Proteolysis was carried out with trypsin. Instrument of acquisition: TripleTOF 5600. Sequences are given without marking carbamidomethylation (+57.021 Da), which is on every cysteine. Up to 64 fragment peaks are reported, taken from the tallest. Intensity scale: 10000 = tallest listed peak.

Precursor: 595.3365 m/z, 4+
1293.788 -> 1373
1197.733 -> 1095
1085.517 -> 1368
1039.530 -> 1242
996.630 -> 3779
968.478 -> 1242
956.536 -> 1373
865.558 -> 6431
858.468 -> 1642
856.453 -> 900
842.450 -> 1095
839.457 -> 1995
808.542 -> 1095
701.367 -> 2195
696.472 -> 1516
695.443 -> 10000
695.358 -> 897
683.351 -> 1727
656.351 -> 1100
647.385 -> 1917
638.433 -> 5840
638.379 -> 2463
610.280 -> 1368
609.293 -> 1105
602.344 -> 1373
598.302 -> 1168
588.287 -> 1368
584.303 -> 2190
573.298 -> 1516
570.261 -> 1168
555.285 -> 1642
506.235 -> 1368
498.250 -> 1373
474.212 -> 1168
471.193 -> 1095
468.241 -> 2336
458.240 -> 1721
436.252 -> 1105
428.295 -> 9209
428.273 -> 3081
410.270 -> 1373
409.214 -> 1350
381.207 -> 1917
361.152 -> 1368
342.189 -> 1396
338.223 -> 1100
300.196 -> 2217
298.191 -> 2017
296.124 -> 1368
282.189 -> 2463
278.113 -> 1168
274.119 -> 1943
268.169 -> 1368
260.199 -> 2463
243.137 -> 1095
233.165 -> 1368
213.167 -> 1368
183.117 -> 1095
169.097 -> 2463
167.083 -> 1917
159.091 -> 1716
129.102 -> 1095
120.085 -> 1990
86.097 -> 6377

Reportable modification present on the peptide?
No, none to report.

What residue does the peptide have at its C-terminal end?
Lysine, K.

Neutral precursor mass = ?
Computed: 2377.317 Da. Method: (m/z − 1.00728) × 4.

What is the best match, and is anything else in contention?
1. IVSWSQVGVEPSIMGIGPIPAIK - 0.99

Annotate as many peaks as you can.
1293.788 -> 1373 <y13>
1197.733 -> 1095 <?>
1085.517 -> 1368 <?>
1039.530 -> 1242 <?>
996.630 -> 3779 <?>
968.478 -> 1242 <?>
956.536 -> 1373 <b9>
865.558 -> 6431 <y9>
858.468 -> 1642 <?>
856.453 -> 900 <?>
842.450 -> 1095 <?>
839.457 -> 1995 <b8-H2O>
808.542 -> 1095 <y8>
701.367 -> 2195 <b6>
696.472 -> 1516 <?>
695.443 -> 10000 <y7>
695.358 -> 897 <?>
683.351 -> 1727 <b6-H2O>
656.351 -> 1100 <?>
647.385 -> 1917 <y13++>
638.433 -> 5840 <y6>
638.379 -> 2463 <y13-H2O++>
610.280 -> 1368 <?>
609.293 -> 1105 <?>
602.344 -> 1373 <?>
598.302 -> 1168 <?>
588.287 -> 1368 <?>
584.303 -> 2190 <?>
573.298 -> 1516 <b5>
570.261 -> 1168 <?>
555.285 -> 1642 <b5-H2O>
506.235 -> 1368 <?>
498.250 -> 1373 <?>
474.212 -> 1168 <?>
471.193 -> 1095 <?>
468.241 -> 2336 <?>
458.240 -> 1721 <?>
436.252 -> 1105 <?>
428.295 -> 9209 <y4>
428.273 -> 3081 <?>
410.270 -> 1373 <?>
409.214 -> 1350 <?>
381.207 -> 1917 <?>
361.152 -> 1368 <internal-SWS>
342.189 -> 1396 <?>
338.223 -> 1100 <?>
300.196 -> 2217 <b3>
298.191 -> 2017 <?>
296.124 -> 1368 <?>
282.189 -> 2463 <b3-H2O>
278.113 -> 1168 <?>
274.119 -> 1943 <internal-SW>
268.169 -> 1368 <internal-IGP>
260.199 -> 2463 <y2>
243.137 -> 1095 <?>
233.165 -> 1368 <?>
213.167 -> 1368 <?>
183.117 -> 1095 <?>
169.097 -> 2463 <?>
167.083 -> 1917 <?>
159.091 -> 1716 <W immonium>
129.102 -> 1095 <y1-H2O>
120.085 -> 1990 <?>
86.097 -> 6377 <L/I immonium>

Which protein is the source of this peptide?
Acetyl-CoA acetyltransferase, cytosolic (ACAT2, Q9BWD1), residues 280 to 302.

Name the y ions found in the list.
y2, y4, y6, y7, y8, y9 and y13.

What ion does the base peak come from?
m/z 695.443 corresponds to y7, i.e. the last 7 residues (GPIPAIK), charge 1+.